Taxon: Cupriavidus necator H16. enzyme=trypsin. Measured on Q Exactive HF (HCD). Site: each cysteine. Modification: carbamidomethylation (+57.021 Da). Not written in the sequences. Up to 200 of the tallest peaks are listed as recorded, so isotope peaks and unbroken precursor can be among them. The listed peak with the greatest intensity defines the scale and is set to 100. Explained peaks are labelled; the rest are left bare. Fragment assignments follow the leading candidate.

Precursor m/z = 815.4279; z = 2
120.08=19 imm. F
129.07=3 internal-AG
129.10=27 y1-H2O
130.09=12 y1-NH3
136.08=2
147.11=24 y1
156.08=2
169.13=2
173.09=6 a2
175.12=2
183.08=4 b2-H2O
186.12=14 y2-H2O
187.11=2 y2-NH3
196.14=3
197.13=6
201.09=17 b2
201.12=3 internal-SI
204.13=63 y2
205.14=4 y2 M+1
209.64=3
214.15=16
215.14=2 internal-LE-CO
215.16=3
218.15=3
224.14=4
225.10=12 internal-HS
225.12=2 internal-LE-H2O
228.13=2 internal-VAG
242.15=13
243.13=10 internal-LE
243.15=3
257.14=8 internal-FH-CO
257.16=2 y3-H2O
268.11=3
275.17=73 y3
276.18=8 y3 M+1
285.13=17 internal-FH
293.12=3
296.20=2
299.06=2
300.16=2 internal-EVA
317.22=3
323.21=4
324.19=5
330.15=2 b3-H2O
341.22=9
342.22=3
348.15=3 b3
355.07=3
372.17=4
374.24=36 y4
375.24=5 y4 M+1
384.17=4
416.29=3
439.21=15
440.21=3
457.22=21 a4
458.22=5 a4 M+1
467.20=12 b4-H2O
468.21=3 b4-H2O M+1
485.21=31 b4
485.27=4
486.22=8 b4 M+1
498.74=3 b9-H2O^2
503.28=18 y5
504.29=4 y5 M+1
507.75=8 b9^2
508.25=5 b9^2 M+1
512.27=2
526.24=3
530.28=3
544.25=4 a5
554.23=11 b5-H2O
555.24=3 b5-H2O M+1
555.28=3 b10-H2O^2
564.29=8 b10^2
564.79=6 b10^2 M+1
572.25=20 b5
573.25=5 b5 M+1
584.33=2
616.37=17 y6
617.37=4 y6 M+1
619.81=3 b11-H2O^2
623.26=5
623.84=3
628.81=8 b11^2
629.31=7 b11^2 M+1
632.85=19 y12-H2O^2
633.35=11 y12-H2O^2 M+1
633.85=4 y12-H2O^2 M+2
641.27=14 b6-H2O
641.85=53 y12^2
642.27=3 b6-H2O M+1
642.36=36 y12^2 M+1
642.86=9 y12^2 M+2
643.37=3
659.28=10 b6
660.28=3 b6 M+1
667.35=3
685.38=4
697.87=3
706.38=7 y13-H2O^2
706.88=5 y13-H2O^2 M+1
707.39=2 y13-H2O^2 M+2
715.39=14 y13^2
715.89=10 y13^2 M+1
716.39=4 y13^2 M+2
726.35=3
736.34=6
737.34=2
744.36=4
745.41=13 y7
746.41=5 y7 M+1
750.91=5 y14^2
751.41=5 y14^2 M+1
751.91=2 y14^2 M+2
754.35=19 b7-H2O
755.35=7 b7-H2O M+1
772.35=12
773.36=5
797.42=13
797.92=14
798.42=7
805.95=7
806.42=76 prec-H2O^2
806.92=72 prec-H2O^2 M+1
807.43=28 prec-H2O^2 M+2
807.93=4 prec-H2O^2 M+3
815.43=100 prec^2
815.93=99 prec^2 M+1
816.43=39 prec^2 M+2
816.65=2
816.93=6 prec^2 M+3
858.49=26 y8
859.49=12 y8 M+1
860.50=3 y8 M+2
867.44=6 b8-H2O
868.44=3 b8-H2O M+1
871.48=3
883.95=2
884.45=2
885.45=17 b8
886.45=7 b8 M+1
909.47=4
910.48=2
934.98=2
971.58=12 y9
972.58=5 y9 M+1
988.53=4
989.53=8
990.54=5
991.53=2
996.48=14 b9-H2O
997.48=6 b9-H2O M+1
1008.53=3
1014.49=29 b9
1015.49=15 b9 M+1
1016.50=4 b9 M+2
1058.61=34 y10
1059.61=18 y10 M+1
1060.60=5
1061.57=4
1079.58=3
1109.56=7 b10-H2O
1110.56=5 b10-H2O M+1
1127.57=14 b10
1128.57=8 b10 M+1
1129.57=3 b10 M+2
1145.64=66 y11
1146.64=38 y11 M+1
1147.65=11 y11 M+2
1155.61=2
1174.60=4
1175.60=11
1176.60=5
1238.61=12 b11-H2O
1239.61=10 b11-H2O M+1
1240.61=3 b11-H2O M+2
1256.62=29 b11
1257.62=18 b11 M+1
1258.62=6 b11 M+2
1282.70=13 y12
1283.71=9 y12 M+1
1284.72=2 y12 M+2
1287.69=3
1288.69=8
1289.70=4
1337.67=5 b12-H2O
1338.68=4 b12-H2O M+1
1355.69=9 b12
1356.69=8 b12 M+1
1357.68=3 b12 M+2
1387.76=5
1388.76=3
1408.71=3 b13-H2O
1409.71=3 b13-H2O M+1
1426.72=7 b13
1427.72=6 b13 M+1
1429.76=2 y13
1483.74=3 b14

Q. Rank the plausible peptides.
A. EAFHSSILELEVAGK, 0.99
Probable co-eluting peptide: QIVLNAGEEASVVVAK (2+, m/z 813.96): y2 218.15, b2 242.15, y3 317.22, b3 341.22, y4 416.29, y10 988.53